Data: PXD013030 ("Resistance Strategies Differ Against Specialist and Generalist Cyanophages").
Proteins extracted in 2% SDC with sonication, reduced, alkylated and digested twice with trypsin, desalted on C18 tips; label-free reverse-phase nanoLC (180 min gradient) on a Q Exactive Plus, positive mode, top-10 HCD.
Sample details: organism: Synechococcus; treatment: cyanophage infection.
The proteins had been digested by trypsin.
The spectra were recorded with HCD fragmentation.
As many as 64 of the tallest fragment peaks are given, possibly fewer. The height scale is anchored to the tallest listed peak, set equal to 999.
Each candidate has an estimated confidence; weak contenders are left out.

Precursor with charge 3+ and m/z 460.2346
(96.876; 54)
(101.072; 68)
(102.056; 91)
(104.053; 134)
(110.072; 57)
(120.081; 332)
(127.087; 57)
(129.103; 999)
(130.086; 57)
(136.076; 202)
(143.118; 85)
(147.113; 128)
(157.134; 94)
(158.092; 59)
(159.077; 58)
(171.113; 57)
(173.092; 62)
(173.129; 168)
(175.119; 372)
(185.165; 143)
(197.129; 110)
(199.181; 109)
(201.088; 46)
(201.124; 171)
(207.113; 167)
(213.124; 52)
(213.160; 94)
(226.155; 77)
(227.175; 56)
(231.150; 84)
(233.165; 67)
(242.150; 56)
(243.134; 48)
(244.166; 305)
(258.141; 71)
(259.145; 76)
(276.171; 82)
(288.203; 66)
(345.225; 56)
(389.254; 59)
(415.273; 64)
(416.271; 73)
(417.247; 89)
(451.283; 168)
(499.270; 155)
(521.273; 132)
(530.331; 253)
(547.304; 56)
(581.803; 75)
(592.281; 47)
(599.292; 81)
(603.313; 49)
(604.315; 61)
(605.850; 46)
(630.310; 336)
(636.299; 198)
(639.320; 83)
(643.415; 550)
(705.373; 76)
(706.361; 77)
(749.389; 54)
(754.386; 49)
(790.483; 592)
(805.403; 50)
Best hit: KPC(cam)LMIDGGYPK
Confidence in the match: very strong, 99%
PTMs: carbamidomethylation on C3
Chemical formula: C61H99N15O17S2
Intensity explained: 33%
Identified fragments: 147.113 -> y1, 244.166 -> y2, 521.273 -> y5, 636.299 -> y6, 749.389 -> y7, 226.155 -> b2, 499.270 -> b4, 630.310 -> b5, 129.103 -> y1-H2O, 130.086 -> y1-NH3, 104.053 -> Imm-M, 136.076 -> Imm-Y